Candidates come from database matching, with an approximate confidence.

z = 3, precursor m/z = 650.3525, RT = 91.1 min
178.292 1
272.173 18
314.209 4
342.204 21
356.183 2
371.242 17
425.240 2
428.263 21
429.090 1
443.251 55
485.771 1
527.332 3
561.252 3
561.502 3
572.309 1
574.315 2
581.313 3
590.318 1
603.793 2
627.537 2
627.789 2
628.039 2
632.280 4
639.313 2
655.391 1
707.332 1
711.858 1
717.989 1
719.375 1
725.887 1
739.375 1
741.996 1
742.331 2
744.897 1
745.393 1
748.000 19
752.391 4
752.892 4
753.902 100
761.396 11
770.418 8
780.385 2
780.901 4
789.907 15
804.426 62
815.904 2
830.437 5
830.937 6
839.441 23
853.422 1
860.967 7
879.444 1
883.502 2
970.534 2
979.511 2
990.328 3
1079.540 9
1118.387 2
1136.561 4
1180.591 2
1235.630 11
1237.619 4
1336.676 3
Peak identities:
- y2, 272.17
- y3, 371.24
- y4, 428.26
- y5, 527.33
- y6, 655.39
- y7, 770.42
- y8, 883.50
- y9, 970.53
- y9²⁺, 485.77
- y14²⁺, 753.90
- y15²⁺, 804.43
- y16²⁺, 860.97
- y16³⁺, 574.32
- b3, 342.20
- b4, 443.25
- b7, 752.39
- b9, 979.51
- y14-H2O²⁺, 744.90
- y14-NH3²⁺, 745.39
- b4-H2O, 425.24
- a3, 314.21
Best match: [Formyl]-TVITPDPNLSIDQVGVPR, highly likely
Modifications: formylation on the N-terminus | Formula: C85H141N23O29 | Monoisotopic mass: 1948.0266 Da | Precursor error: +4.7 ppm | Share of listed intensity explained: 66% | Backbone bonds with an ion: 12 of 17 | Organism: Mus musculus | Precursor neutral mass: 1948.036 Da

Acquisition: The sample originates from Mus musculus. Sample conditions: strain: mouse embryonic stem cells; material: nuclear extract; treatment: DSSO cross-linking; extract: anti-ARID1A immunoprecipitation, high-pH reversed-phase fractionated. Protein cleavage by trypsin. Peptides were fragmented with CID and the spectra were recorded on Orbitrap Fusion Lumos.